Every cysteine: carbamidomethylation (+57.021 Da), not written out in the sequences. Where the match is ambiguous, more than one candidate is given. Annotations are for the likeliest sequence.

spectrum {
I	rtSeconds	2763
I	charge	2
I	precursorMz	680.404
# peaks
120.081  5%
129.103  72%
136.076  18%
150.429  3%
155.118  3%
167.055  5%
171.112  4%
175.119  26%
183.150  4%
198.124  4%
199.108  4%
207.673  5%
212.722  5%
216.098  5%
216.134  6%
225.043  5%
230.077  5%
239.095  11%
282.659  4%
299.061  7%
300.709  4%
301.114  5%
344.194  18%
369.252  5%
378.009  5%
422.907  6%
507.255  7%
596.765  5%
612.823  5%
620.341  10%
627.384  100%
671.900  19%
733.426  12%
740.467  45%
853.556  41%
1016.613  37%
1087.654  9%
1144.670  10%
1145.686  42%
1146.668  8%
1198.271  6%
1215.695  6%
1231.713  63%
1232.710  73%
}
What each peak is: 175.119 [y1 +R]; 627.384 [y5]; 740.467 [y6 +I]; 853.556 [y7 +L]; 1016.613 [y8 +Y]; 1087.654 [y9 +A]; 1144.670 [y10 +G]; 1231.713 [y11 +S]; 216.134 [b2 +KS]; 344.194 [b4 +GA]; 507.255 [b5 +Y]; 620.341 [b6 +L]; 733.426 [b7 +I]; 198.124 [b2-H2O]; 199.108 [b2-NH3]; 216.098 [SGA internal]; 136.076 [Y immonium]; 1232.710 [y11 iso1]
Call: KSGAYLIPLLER
Probability correct: 99%
Modifications: none; Formula: C63H106N16O17; Calculated monoisotopic mass: 1358.7922 Da; Bonds covered: 8 of 11; Taxon: Homo sapiens; Neutral mass: 1358.793 Da

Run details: organism=Homo sapiens. Fragmented by HCD.